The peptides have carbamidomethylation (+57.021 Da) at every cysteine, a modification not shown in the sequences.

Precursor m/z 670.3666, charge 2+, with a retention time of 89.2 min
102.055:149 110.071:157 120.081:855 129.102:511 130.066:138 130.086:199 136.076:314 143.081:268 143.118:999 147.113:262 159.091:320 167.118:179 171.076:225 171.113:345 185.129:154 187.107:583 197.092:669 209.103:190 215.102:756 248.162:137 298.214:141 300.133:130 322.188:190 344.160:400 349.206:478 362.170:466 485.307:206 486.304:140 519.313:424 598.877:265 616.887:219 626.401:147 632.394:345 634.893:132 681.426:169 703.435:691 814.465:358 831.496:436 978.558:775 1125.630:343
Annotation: {"120.081": "imm F", "129.102": "y1-H2O", "130.086": "y1-NH3", "143.118": "internal LG-CO", "147.113": "y1", "171.113": "internal LG", "185.129": "internal AL", "187.107": "a2", "197.092": "b2-H2O", "215.102": "b2", "248.162": "y2", "344.160": "b3-H2O", "349.206": "y3", "362.170": "b3", "519.313": "y5", "632.394": "y6", "703.435": "y7", "814.465": "y8-NH3", "831.496": "y8", "978.558": "y9", "1125.630": "y10"}
Best candidate: [Delta:H(2)C(2)]-TSFFQALGITTK
Confidence: highly likely, 85%
Not ruled out: something else [less likely, 15%]
PTMs: an acetaldehyde adduct on the N-terminus
Mass error: +0.2 ppm
Explained intensity: 73%
Bonds covered: 9 of 11
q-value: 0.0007
Protein: Large ribosomal subunit protein uL10 (Rplp0, P14869)
Position in protein: 135-146
Protein's organism: Mus musculus
Measured neutral mass: 1338.719 Da
Order taken from the database: T1-S2, G8-I9

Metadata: Sample from Mus musculus. Protease: trypsin. The fragmentation method was HCD, and the measurements were made on Q Exactive HF.